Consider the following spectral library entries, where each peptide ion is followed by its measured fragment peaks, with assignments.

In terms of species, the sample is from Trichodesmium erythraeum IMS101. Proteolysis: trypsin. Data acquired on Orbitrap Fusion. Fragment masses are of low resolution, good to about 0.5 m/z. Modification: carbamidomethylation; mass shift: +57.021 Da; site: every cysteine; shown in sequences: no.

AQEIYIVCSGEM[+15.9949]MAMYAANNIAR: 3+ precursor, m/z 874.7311
136.13 [13] [imm Y]
175.15 [15] [y1]
183.06 [13] [b2-NH3]
200.16 [29] [b2]
243.14 [7]
246.12 [10] [y2]
249.14 [8]
258.15 [7]
277.11 [23]
312.12 [8] [b3-NH3]
329.14 [44] [b3]
330.15 [9]
334.12 [9]
359.25 [8] [y3]
371.22 [8]
390.17 [7]
406.21 [11]
414.24 [7] [a4]
421.11 [9]
425.15 [7] [b4-NH3]
442.18 [22] [b4]
472.21 [7]
473.29 [17] [y4]
489.24 [8] [b8^2]
492.20 [8]
517.22 [11]
519.21 [6]
534.25 [7]
560.23 [6]
570.27 [7] [y5-NH3]
577.29 [14] [a5]
581.17 [22]
587.37 [33] [y5]
588.27 [13]
605.26 [26] [b5]
606.26 [7] [b5 iso1]
636.24 [6]
658.35 [57] [y6]
659.37 [17] [y6 iso1]
673.37 [6]
680.20 [9]
690.24 [6]
704.31 [10]
712.30 [12] [y7-NH3]
718.36 [19] [b6]
719.28 [11] [b6 iso1]
729.37 [90] [y7]
730.36 [22] [y7 iso1]
783.24 [12]
793.27 [7]
817.43 [8] [b7]
818.33 [8]
882.23 [8]
892.43 [100] [y8]
893.46 [37] [y8 iso1]
894.41 [7]
1023.47 [91] [y9]
1024.47 [37] [y9 iso1]
1025.39 [8]
1094.48 [57] [y10]
1095.46 [26] [y10 iso1]
1225.51 [25] [y11]
1226.49 [14] [y11 iso1]
1308.58 [6]
Confidence: 0.90
Alternatives: AQEIYIVCSGEMM[+15.9949]AMYAANNIAR (prob. 0.10)